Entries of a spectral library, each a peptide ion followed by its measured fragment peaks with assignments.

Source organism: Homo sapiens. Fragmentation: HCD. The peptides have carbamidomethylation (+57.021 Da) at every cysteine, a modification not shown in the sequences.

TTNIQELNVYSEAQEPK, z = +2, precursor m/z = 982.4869
147.112  171 "y1"
175.119  278
185.092  396 "b2-18"
200.139  390
203.103  288 "b2"
216.098  251
228.134  308
242.150  225
244.165  909 "y2"
258.108  397
299.135  606 "b3-18"
317.145  893 "b3"
355.197  425 "y3-18"
371.191  342 "internal IQE"
373.206  195 "y3"
402.234  381 "a4"
430.229  464 "b4"
444.280  480
484.237  180 "y4-17"
485.235  240 "internal NIQE"
501.264  203 "y4"
567.276  248
572.303  449 "y5"
621.372  352
642.380  429
687.323  185 "b6"
701.343  249 "y6"
708.281  266
788.378  579 "y7"
938.473  218
939.476  347
951.421  1000
964.453  193
965.455  277
1050.480  261
1164.517  784
1277.593  586
1406.626  405
1517.655  222
1534.667  446
Reliability: confident

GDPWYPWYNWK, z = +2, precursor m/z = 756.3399
101.072  56
110.072  109
112.087  59
115.087  68
120.081  398
120.086  44
125.072  140
128.071  59
129.103  134 "y1-18"
136.076  196 "immonium Y"
147.113  192 "y1"
159.092  162 "immonium W"
175.119  142
201.124  52
211.144  54
215.103  138
219.113  154
221.898  266
221.912  88
231.098  57
256.145  487
260.162  51
270.109  190 "b3"
284.123  54
284.140  951
318.182  152
333.193  45 "y2"
428.194  142 "a4"
431.266  63
447.204  175 "internal PWY"
447.236  145 "y3"
456.189  66 "b4"
544.299  47
592.323  271
610.298  143 "y4"
619.251  139 "b5"
747.328  54 "internal PWYNW"
893.431  1000 "y6"
1056.498  290 "y7"
1184.641  44
Reliability: confident

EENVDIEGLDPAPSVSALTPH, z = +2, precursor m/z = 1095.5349
156.077  379 "y1"
186.123  224 "internal NV-28"
214.119  130 "internal NV"
235.118  332 "y2-18"
241.082  233 "b2-18"
253.130  1000 "y2"
259.092  249 "b2"
266.150  132 "internal PAP"
329.145  327 "internal NVD"
353.180  130 "internal PAPS"
354.178  215 "y3"
355.125  832 "b3-18"
358.160  148 "internal DIE"
373.135  709 "b3"
415.180  138 "internal DIEG"
424.217  142
426.198  495
434.238  175
454.192  375 "b4-18"
472.203  243 "b4"
538.296  161 "y5"
552.189  133
555.310  207 "internal PSVSAL"
569.218  244 "b5-18"
570.200  182 "b5-17"
587.231  411 "b5"
625.331  250 "y6"
638.351  308
656.362  264
700.310  137 "b6"
723.395  183
806.428  190
824.451  295
908.482  453 "y9"
939.461  135
1076.545  965
1076.663  152
1191.563  301
1361.652  194
1490.686  148
Reliability: confident

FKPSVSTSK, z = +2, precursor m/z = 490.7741
110.072  15
120.081  69 "immonium F"
127.087  21
129.102  876 "y1-18"
130.087  49 "y1-17"
136.076  69
147.113  27 "y1"
173.129  18
175.119  69
185.093  16 "internal PS"
231.150  60
234.143  17 "y2"
238.141  24
272.171  15
276.170  151 "b2"
284.161  14 "internal PSV"
301.128  14
335.192  23 "y3"
353.192  109 "y7(2+)"
369.174  14
380.711  17
417.246  18 "y8(2+)"
418.266  13
422.223  79 "y4"
436.220  17
440.571  20
454.238  15
468.756  18
472.914  48
521.296  14 "y5"
532.273  14
568.345  23
608.328  42 "y6"
632.348  44
660.354  18
669.354  24
687.368  52 "y7-18"
702.376  15
705.376  1000 "y7"
942.488  13
Reliability: confident